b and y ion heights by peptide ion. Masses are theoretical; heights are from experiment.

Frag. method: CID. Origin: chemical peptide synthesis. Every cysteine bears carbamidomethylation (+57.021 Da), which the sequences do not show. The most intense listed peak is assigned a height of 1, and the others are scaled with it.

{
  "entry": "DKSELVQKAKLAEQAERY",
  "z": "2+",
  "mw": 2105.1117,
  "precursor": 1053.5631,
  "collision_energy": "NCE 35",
  "m_z": [338.182, 460.204, 467.225, 538.262, 573.288, 653.859, 666.321, 672.356, 717.889, 767.423, 795.363, 800.415, 823.965, 866.400, 884.976, 888.486, 928.510, 932.002, 963.026, 979.484, 996.050, 999.547, 1107.579, 1127.642, 1178.616, 1240.726, 1306.711, 1311.763, 1434.770, 1440.806, 1533.838, 1568.864, 1639.901, 1646.922, 1768.944, 1775.965],
  "I": [0.040, 0.020, 0.020, 0.050, 0.030, 0.050, 0.190, 0.090, 0.010, 0.020, 0.150, 0.080, 0.120, 0.380, 0.040, 0.070, 0.140, 0.170, 0.170, 0.450, 1.000, 0.120, 0.400, 0.100, 0.640, 0.110, 0.350, 0.080, 0.350, 0.110, 0.170, 0.030, 0.020, 0.060, 0.050, 0.010],
  "ion": ["y2", "b4", "y3", "y4", "b5", "y11(2+)", "y5", "b6", "y12(2+)", "y13(2+)", "y6", "b7", "y14(2+)", "y7", "b16(2+)", "y15(2+)", "b8", "y16(2+)", "b17(2+)", "y8", "y17(2+)", "b9", "y9", "b10", "y10", "b11", "y11", "b12", "y12", "b13", "y13", "b14", "b15", "y14", "b16", "y15"]
}

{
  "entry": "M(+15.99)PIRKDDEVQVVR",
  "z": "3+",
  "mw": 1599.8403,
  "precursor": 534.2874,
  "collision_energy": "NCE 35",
  "m_z": [175.119, 274.187, 300.695, 358.180, 373.256, 379.205, 436.718, 501.314, 550.774, 600.383, 614.803, 622.341, 664.337, 678.883, 713.872, 727.410, 729.425, 844.452, 959.479],
  "I": [0.107, 0.107, 0.036, 0.036, 0.322, 0.214, 0.571, 1.000, 0.143, 0.357, 0.143, 0.179, 0.107, 0.107, 0.071, 0.322, 0.428, 0.179, 0.036],
  "ion": ["y1", "y2", "y5(2+)", "b3", "y3", "b6(2+)", "b7(2+)", "y4", "b9(2+)", "y5", "b10(2+)", "y10(2+)", "b11(2+)", "y11(2+)", "b12(2+)", "y12(2+)", "y6", "y7", "y8"]
}

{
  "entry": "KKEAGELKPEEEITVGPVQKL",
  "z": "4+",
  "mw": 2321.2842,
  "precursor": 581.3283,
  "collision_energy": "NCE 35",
  "m_z": [257.197, 260.197, 292.692, 321.203, 322.174, 370.737, 370.877, 378.716, 388.255, 413.891, 421.261, 442.764, 457.277, 477.803, 487.324, 494.600, 522.963, 528.282, 542.324, 555.811, 560.657, 561.305, 612.663, 620.333, 641.398, 643.341, 645.686, 646.358, 671.367, 684.854, 688.372, 731.070, 732.070, 740.466, 741.396, 756.425, 783.940, 791.920, 841.514, 869.965, 968.025, 1032.055, 1033.554],
  "I": [0.020, 0.050, 0.110, 0.120, 0.020, 0.100, 0.070, 0.020, 0.040, 0.010, 0.130, 0.020, 0.030, 0.020, 0.030, 0.210, 0.500, 0.360, 0.020, 1.000, 0.040, 0.240, 0.100, 0.020, 0.700, 0.070, 0.130, 0.060, 0.010, 0.180, 0.500, 0.280, 0.280, 0.130, 0.430, 0.030, 0.110, 0.370, 0.360, 0.200, 0.020, 0.040, 0.010],
  "ion": ["b2", "y2", "y5(2+)", "y6(2+)", "b6(2+)", "y7(2+)", "b10(3+)", "b7(2+)", "y3", "b11(3+)", "y8(2+)", "b8(2+)", "b4", "y9(2+)", "y4", "b13(3+)", "y14(3+)", "b14(3+)", "y10(2+)", "b10(2+)", "y15(3+)", "b15(3+)", "b17(3+)", "b11(2+)", "y6", "b6", "b18(3+)", "y18(3+)", "y12(2+)", "b12(2+)", "b19(3+)", "b20(3+)", "y20(3+)", "y7", "b13(2+)", "b7", "y14(2+)", "b14(2+)", "y8", "b16(2+)", "b18(2+)", "b19(2+)", "y19(2+)"]
}

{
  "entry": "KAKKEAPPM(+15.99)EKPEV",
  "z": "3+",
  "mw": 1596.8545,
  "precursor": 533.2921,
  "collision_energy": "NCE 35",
  "m_z": [200.139, 328.234, 344.182, 377.235, 423.207, 425.761, 456.329, 472.277, 499.279, 507.252, 563.800, 585.372, 601.319, 627.847, 635.821, 656.409, 699.869, 735.387, 740.895, 748.355, 753.462, 845.407, 942.460, 1126.593],
  "I": [0.028, 0.042, 0.113, 0.211, 0.113, 0.155, 0.141, 1.000, 0.070, 0.099, 0.056, 0.028, 0.042, 0.141, 0.127, 0.296, 0.268, 0.803, 0.099, 0.070, 0.014, 0.253, 0.070, 0.014],
  "ion": ["b2", "b3", "y3", "b7(2+)", "y7(2+)", "b8(2+)", "b4", "y4", "b9(2+)", "y9(2+)", "b10(2+)", "b5", "y5", "b11(2+)", "y11(2+)", "b6", "y12(2+)", "y13(2+)", "b13(2+)", "y6", "b7", "y7", "y8", "b10"]
}

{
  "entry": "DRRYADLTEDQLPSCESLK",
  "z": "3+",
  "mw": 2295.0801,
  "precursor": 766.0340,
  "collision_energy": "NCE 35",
  "m_z": [260.197, 296.154, 331.672, 347.229, 389.186, 410.697, 428.236, 445.728, 476.271, 496.251, 560.773, 591.300, 618.286, 636.302, 653.303, 662.337, 682.315, 703.827, 723.334, 738.857, 777.364, 787.384, 820.387, 830.900, 853.401, 890.448, 910.915, 933.471, 934.933, 975.437, 1012.983, 1018.953, 1061.530, 1075.495, 1120.538, 1176.557, 1235.565, 1406.647, 1519.731],
  "I": [0.029, 0.014, 0.171, 0.071, 0.585, 0.043, 0.014, 0.029, 0.029, 0.043, 0.314, 0.029, 1.000, 0.057, 0.014, 0.043, 0.457, 0.029, 0.086, 0.800, 0.057, 0.057, 0.657, 0.057, 0.014, 0.029, 0.086, 0.114, 0.071, 0.357, 0.029, 0.200, 0.571, 0.386, 0.029, 0.086, 0.057, 0.014, 0.157],
  "ion": ["y2", "b4(2+)", "b5(2+)", "y3", "b6(2+)", "y7(2+)", "b3", "b7(2+)", "y4", "b8(2+)", "b9(2+)", "b4", "b10(2+)", "y5", "y11(2+)", "b5", "b11(2+)", "y12(2+)", "y6", "b12(2+)", "b6", "b13(2+)", "y7", "b14(2+)", "y15(2+)", "b7", "b15(2+)", "y8", "y16(2+)", "b16(2+)", "y17(2+)", "b17(2+)", "y9", "b18(2+)", "b9", "y10", "b10", "y12", "y13"]
}

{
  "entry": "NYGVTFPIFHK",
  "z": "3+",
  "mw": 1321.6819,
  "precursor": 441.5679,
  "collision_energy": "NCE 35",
  "m_z": [278.114, 321.192, 394.726, 431.240, 445.250, 494.784, 523.295, 604.827, 641.377],
  "I": [0.100, 0.060, 0.020, 0.030, 0.030, 0.050, 1.000, 0.090, 0.050],
  "ion": ["b2", "y5(2+)", "y6(2+)", "y3", "y7(2+)", "y8(2+)", "y9(2+)", "y10(2+)", "y5"]
}

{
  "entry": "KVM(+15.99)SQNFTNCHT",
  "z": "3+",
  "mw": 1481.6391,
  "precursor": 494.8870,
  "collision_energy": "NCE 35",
  "m_z": [228.171, 266.103, 295.652, 316.626, 352.673, 375.206, 390.161, 417.155, 426.208, 447.182, 462.238, 476.731, 531.198, 533.753, 554.727, 590.297, 613.768, 632.246, 682.298, 704.340, 779.314, 851.408],
  "I": [0.102, 0.041, 0.020, 0.408, 0.143, 0.122, 0.122, 0.204, 0.816, 0.082, 0.061, 0.388, 0.490, 0.061, 0.143, 0.082, 0.061, 1.000, 0.061, 0.245, 0.082, 0.061],
  "ion": ["b2", "y4(2+)", "b5(2+)", "y5(2+)", "b6(2+)", "b3", "y6(2+)", "y3", "b7(2+)", "y7(2+)", "b4", "b8(2+)", "y4", "b9(2+)", "y9(2+)", "b5", "b10(2+)", "y5", "b11(2+)", "b6", "y6", "b7"]
}